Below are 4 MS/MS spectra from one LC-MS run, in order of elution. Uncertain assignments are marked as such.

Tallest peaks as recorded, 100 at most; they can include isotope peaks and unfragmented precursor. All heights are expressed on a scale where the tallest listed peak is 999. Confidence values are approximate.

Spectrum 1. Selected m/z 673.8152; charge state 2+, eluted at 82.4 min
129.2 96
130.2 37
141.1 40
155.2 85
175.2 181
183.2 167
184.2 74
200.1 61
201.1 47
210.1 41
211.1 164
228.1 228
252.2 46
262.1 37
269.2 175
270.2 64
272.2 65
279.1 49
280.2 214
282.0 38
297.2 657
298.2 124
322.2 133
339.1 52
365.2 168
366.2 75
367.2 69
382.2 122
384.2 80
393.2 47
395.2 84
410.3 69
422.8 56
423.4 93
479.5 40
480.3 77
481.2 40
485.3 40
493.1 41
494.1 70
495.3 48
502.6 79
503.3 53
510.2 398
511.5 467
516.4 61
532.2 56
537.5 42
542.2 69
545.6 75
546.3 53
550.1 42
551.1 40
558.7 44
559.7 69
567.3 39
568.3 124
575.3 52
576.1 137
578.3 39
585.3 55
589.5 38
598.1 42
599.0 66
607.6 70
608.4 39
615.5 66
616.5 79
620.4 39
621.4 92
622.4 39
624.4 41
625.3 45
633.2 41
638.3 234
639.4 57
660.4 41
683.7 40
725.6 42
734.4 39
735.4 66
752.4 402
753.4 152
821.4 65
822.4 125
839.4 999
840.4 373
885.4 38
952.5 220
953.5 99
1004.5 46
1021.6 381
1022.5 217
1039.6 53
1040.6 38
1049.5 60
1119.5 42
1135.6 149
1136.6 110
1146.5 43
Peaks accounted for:
ion	m/z
y1	175.2
a2	200.1
b2-H2O	210.1
b2-NH3	211.1
b2	228.1
b3-H3PO4	297.2
y2	322.2
b3	395.2
b4-H3PO4	410.3
y3	423.4
a4	480.3
y4	510.2
y9-H3PO4^2+	511.5
a5	567.3
y10-H3PO4^2+	568.3
b5-NH3	578.3
y5-H2O	620.4
y5-NH3	621.4
y5-NH3 13C	622.4
y5	638.3
y5 13C	639.4
y6-H2O	734.4
y6-NH3	735.4
y6	752.4
y6 13C	753.4
y7-H2O	821.4
y7-NH3	822.4
y7	839.4
y7 13C	840.4
y8	952.5
y8 13C	953.5
y9-H3PO4	1021.6
y9-H3PO4 13C	1022.5
y9	1119.5
y10-H3PO4	1135.6
y10-H3PO4 13C	1136.6
Rank 1: LNS[Phospho]LSNQSTFR (confidence 99%)
Modified residues: phosphorylation on S3; Theoretical neutral mass: 1345.6027 Da; Matched intensity: 62%; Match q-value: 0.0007; Observed mass: 1345.616 Da

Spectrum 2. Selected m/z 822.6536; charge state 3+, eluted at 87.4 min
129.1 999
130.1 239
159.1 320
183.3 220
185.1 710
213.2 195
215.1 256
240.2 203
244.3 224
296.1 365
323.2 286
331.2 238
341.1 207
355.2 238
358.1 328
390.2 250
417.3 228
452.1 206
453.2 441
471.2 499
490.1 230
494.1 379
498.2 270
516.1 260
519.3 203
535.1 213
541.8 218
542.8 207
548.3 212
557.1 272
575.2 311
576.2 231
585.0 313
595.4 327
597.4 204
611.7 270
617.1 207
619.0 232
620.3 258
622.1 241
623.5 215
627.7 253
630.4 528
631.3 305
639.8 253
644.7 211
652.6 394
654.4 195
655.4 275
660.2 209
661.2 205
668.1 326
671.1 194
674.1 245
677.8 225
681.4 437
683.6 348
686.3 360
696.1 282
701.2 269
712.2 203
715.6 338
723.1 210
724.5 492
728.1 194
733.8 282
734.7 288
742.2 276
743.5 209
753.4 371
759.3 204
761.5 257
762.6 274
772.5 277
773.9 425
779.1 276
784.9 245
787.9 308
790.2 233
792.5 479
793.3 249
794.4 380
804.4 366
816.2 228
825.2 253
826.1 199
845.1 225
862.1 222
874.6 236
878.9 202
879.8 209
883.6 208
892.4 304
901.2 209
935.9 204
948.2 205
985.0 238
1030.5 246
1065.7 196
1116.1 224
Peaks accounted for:
ion	m/z
y1-H2O	129.1
b3-NH3 or b6^2+	341.1
b3	358.1
y3	390.2
b4-H2O	453.2
b4	471.2
y4	519.3
b6	681.4
y6-H2O	759.3
b13^2+	787.9
p-H3PO4^3+	790.2
y7	892.4
Rank 1: DNKLPLS[Phospho]NENDS[Phospho]SDEEENEK (confidence 45%); alternatively DNKLPLS[Phospho]NENDSS[Phospho]DEEENEK (confidence 40%); alternatively DNKLPLSNENDS[Phospho]S[Phospho]DEEENEK (confidence 10%)
Observed mass: 2464.939 Da

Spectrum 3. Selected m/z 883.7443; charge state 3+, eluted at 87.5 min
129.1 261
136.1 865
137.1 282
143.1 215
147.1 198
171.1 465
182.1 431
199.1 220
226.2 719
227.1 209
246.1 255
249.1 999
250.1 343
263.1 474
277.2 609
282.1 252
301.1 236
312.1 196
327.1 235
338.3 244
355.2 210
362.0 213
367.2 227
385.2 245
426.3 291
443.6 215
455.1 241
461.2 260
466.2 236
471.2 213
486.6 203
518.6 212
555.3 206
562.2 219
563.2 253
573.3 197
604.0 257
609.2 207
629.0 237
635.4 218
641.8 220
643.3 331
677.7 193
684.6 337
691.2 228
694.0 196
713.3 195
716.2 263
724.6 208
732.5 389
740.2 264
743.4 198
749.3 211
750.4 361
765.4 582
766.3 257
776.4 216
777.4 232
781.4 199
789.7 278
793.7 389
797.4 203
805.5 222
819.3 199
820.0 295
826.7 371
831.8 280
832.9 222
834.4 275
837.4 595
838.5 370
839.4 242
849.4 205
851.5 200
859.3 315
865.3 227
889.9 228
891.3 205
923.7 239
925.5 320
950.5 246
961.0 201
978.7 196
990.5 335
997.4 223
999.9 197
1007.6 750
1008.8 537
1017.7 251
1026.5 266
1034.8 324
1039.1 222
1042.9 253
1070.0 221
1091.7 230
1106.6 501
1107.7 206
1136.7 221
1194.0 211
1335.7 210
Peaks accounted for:
ion	m/z
y1	147.1
y2	246.1
b2	263.1
y4	461.2
a5 or y5	562.2
y7	750.4
y8	837.4
y8 13C	838.5
y17^2+	889.9
y9	950.5
y10-NH3	990.5
y10	1007.6
y10 13C	1008.8
y11	1106.6
y11 13C	1107.7
Rank 1: DM[Oxidation]PTES[Phospho]NKSINETVGLSSTTNTVK (confidence 45%); alternatively DM[Oxidation]PT[Phospho]ESNKSINETVGLSSTTNTVK (confidence 40%); alternatively DM[Oxidation]PTESNKS[Phospho]INETVGLSSTTNTVK (confidence 15%)
Observed mass: 2648.211 Da

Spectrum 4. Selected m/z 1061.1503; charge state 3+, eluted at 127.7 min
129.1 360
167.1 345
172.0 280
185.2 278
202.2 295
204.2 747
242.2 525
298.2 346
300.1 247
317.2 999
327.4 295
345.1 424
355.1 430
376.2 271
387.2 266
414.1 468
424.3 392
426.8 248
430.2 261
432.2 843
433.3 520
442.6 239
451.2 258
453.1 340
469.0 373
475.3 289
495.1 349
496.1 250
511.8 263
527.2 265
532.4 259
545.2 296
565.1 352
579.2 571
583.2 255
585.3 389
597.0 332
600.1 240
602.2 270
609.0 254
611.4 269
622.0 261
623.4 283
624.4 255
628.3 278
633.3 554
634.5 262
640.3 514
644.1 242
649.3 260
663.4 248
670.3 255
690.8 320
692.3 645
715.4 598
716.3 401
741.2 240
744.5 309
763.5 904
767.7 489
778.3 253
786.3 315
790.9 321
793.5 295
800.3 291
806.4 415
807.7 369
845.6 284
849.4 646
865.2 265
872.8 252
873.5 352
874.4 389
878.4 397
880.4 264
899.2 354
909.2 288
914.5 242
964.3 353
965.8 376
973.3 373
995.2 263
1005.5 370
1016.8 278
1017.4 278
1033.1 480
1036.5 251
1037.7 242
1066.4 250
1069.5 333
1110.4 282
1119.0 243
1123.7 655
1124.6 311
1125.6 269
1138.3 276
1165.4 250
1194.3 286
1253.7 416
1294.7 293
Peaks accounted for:
ion	m/z
y1-H2O	129.1
y2	204.2
b3-NH3 or y3-NH3	300.1
y3	317.2
y4	432.2
y5	579.2
b7	602.2
y6	692.3
b8	715.4
y7	763.5
b17-H2O^2+	778.3
y8	878.4
b21^2+	973.3
y21^2+	1033.1
y10	1036.5
y11	1123.7
y11 13C	1124.6
Rank 1: SDNGGGNLSNSNNNNGGMPSGLSASDAIFDLGK (confidence 90%)
Modified residues: none; Theoretical neutral mass: 3180.4014 Da; Matched intensity: 25%; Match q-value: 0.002; Observed mass: 3180.429 Da

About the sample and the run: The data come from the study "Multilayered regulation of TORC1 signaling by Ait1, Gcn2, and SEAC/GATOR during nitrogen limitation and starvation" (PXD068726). The biological material was derived from Saccharomyces cerevisiae. Digest: trypsin. The instrument used was Orbitrap Fusion Lumos. Low-resolution MS/MS; allow 0.5 m/z on fragment masses.